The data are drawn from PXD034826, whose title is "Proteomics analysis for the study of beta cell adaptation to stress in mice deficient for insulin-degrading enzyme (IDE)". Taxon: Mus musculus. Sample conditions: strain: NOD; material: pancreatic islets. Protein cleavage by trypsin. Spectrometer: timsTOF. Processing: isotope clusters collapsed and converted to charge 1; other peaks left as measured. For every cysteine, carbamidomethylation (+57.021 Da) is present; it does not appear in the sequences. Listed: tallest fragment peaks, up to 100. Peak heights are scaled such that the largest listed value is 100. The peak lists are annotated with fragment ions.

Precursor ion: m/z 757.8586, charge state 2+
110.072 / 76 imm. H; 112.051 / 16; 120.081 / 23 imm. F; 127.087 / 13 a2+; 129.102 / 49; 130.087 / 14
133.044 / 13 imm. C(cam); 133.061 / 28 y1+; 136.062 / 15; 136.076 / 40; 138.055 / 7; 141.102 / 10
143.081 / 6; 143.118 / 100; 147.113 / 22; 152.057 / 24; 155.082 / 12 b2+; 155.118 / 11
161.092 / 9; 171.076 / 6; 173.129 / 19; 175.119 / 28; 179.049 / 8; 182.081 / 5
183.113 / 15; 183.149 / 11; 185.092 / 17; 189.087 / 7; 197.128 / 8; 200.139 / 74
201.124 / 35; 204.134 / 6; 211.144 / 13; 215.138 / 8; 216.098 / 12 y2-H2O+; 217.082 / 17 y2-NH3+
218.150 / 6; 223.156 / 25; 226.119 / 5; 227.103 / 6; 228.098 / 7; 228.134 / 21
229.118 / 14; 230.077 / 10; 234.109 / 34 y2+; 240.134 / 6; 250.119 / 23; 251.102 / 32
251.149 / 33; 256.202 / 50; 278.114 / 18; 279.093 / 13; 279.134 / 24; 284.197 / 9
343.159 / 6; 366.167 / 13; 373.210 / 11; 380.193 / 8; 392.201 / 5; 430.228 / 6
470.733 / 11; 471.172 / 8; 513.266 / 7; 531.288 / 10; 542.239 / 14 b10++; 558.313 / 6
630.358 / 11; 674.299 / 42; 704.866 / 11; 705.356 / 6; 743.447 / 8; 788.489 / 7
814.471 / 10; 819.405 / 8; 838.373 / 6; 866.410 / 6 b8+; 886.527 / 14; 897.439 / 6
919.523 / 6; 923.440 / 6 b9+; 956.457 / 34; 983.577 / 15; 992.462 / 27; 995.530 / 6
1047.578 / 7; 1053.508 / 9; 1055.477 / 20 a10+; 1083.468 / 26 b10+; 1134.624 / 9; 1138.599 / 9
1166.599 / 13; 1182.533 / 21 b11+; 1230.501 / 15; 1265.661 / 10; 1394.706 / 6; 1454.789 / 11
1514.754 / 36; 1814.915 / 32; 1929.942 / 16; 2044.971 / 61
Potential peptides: {"PGHLQEGFGCVVTN": "85%", "something else": "15%"}
Mods: only the fixed ones
Chemical formula: C65H99N19O21S
Theoretical neutral mass: 1513.6984 Da
Bond coverage: 7 of 13
Protein's organism: Mus musculus
Precursor neutral mass: 1513.703 Da
Stretches of unproven order: P1-G2, H3-F8